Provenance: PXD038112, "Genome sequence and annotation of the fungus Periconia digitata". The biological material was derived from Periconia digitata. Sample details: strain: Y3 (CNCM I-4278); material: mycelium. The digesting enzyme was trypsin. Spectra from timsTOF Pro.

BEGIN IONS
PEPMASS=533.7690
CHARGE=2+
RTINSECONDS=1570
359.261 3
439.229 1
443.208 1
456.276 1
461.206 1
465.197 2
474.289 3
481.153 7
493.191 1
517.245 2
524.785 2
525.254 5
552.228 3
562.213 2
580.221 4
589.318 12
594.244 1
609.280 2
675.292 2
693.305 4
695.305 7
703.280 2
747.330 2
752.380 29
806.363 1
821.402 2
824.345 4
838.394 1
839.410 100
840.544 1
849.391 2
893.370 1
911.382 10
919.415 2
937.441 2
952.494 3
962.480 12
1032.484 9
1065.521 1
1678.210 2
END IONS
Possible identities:
  NLSYDDVLK [almost certain]
PTMs: none | Formula: C47H75N11O17 | Calculated monoisotopic mass: 1065.5342 Da | Error: -10.1 ppm | Share of listed intensity explained: 67% | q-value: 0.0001 | Source protein: Pyruvate carboxylase (PDIGIT_LOCUS14674, A0A9W4UVI6) | Position in protein: 944-952 | Protein's organism: Periconia digitata | Measured neutral mass: 1065.523 Da | Cleavage: one end was not made by the enzyme | Residues whose order the peaks leave open: V7-K9
Ions assigned: y_3 359.26, internal DDVL 443.21, y_4-H2O 456.28, b_4-NH3 461.21, y_4 474.29, internal SYDD 481.15, internal YDDV 493.19, p-NH3^2+ 525.25, y_5 589.32, y_6 752.38, y_7-H2O 821.40, y_7 839.41, y_8 952.49